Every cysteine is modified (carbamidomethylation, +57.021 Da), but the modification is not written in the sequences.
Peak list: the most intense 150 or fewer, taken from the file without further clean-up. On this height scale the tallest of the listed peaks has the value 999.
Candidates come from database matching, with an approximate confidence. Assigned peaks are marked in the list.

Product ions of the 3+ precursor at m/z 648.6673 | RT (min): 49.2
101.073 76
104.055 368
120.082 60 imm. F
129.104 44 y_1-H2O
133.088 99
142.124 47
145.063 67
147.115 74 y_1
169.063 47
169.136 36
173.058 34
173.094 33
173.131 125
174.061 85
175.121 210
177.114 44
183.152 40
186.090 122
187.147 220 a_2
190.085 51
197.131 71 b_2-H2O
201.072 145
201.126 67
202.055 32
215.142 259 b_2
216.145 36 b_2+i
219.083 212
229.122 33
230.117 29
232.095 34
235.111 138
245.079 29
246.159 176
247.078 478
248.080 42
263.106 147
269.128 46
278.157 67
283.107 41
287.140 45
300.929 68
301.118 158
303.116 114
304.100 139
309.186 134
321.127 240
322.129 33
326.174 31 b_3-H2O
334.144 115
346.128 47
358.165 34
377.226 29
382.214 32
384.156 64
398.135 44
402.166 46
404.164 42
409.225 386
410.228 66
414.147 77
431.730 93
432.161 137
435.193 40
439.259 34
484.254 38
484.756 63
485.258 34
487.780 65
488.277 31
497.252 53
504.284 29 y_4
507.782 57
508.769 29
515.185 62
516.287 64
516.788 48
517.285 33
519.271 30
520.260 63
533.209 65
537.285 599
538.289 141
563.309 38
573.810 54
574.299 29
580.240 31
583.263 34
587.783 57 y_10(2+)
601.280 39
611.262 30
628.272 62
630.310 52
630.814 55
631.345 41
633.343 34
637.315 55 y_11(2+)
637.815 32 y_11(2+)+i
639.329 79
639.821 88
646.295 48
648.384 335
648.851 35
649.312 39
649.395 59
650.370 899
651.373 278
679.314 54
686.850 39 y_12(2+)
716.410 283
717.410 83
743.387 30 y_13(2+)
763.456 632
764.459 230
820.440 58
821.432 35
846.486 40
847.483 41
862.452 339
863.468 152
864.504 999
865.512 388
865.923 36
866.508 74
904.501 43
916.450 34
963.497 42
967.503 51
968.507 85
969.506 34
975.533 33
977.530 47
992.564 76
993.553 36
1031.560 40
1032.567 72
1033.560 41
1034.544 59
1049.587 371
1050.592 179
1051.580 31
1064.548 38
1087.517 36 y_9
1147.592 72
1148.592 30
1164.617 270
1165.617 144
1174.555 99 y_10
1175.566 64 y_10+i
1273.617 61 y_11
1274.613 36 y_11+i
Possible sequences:
* LTEDLVVSGTFYDKNDK (90%)
Theoretical neutral mass: 1942.9524 Da; Precursor mass error: +14.2 ppm; Explained intensity: 8%; Cleavages seen: 8 of 16; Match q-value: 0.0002; Protein match: Polymer-forming cytoskeletal protein (RAK27_12920, A0AAW9JY52); Protein positions: 78-94; Order not shown by the fragments: L1-T2, E3-D4, G9-D13, K14-D16
Probably mixed in: SGSSNFPIEVMK, 2+, precursor 648.33. Ions: b_2 145.063, b_3 232.095, y_2 278.157, y_3 377.226, b_6 580.240, y_6 716.410, y_8 977.530

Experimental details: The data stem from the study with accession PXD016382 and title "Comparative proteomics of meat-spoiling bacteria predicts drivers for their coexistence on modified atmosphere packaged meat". Recorded for this sample: material: bacterial cells; medium: meat simulation medium; time: exponential growth phase. Proteins were subjected to digestion with trypsin. Note that the data were acquired on Q Exactive HF-X with HCD fragmentation.